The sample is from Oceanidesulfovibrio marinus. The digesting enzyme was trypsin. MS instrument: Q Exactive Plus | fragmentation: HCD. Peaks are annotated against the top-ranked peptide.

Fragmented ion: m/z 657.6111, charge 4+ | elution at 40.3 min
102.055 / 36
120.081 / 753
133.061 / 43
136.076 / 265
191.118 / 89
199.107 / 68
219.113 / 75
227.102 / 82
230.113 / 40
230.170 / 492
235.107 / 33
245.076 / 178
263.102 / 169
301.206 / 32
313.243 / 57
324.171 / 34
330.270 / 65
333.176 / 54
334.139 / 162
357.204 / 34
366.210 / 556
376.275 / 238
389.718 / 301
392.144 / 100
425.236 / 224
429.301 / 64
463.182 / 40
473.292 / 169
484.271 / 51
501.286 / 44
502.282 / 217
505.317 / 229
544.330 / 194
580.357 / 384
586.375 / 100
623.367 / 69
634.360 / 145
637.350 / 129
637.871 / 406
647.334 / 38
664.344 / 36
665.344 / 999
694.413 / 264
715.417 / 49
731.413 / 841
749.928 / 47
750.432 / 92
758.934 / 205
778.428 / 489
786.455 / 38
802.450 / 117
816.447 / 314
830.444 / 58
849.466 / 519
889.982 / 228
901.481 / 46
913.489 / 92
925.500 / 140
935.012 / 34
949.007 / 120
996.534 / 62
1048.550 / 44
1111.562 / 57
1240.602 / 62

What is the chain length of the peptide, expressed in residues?
It has 18 residues.

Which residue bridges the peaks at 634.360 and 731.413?
gap=97.053; residue=proline (P); residue mass=97.053

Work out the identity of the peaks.
376.28 = y1 +K[TMT6plex], 505.32 = y2 +E, 634.36 = y3 +E, 731.41 = y4 +P, 366.21 = y4 2+, 802.45 = y5 +A, 580.36 = y6 2+ +K[TMT6plex], 637.87 = y7 2+ +D, 694.41 = y8 2+ +I, 758.93 = y9 2+ +E, 816.45 = y10 2+ +D, 889.98 = y11 2+ +F, 925.50 = y12 2+ +A, 301.21 = b1 +[TMT6plex]-A, 502.28 = b4 +GGS, 665.34 = b5 +Y, 778.43 = b6 +I, 849.47 = b7 +A, 996.53 = b8 +F, 1111.56 = b9 +D, 1240.60 = b10 +E, 913.49 = b13 2+ +IDK[TMT6plex], 949.01 = b14 2+ +A, 357.20 = y4-H2O 2+, 749.93 = y9-H2O 2+, 484.27 = b4-H2O, 647.33 = b5-H2O, 637.35 = a5, 750.43 = a6, 191.12 = internal AF-CO, 199.11 = internal PE-CO, 219.11 = internal AF, 227.10 = internal PE, 235.11 = internal FD-CO, 245.08 = internal DE, 263.10 = internal FD, 334.14 = internal AFD, 392.14 = internal FDE, 429.30 = internal K[TMT6plex]A, 463.18 = internal AFDE, 473.29 = internal DK[TMT6plex], 544.33 = internal DK[TMT6plex]A, 586.38 = internal IDK[TMT6plex], 715.42 = internal EIDK[TMT6plex], 102.06 = E immonium, 120.08 = F immonium, 136.08 = Y immonium, 230.17 = cleaved tag

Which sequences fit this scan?
[TMT6plex]-AGGSYIAFDEIDK[TMT6plex]APEEK[TMT6plex]
Conf.: high

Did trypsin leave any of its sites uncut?
Cleavage was missed after K13, for a total of 1.

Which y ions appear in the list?
y1, y2, y3, y4, y5, y6, y7, y8, y9, y10, y11 and y12.